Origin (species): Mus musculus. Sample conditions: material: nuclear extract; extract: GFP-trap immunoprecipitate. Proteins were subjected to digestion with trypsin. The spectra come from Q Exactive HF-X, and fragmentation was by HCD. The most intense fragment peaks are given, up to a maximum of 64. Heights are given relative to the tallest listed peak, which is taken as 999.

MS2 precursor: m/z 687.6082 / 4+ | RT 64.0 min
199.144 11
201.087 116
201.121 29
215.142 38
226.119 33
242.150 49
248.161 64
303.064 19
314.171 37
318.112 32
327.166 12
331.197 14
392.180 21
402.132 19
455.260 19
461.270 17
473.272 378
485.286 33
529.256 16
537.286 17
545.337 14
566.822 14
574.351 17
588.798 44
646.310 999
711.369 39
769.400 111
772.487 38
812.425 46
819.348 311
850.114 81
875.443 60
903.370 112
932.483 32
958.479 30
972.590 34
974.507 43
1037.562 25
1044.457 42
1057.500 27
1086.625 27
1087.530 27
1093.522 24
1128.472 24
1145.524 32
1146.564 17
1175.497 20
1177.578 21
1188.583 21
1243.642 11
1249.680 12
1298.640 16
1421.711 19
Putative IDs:
1. AELQPRPYGSNLGDYNSLVQRLEK (confidence 90%)
Theoretical neutral mass: 2746.4038 Da
Precursor mass error: -0.1 ppm
Explained intensity: 13%
Bond coverage: 8 of 23
Protein match: Pericentrin (Pcnt, P48725)
Organism: Mus musculus
Measured neutral mass: 2746.404 Da
Peaks accounted for:
201.087: b2
314.171: b3
545.337: y4
711.369: y12++
769.400: y20+++
972.590: y8
1086.625: y9
1093.522: b20-NH3++
1249.680: y10
1421.711: y12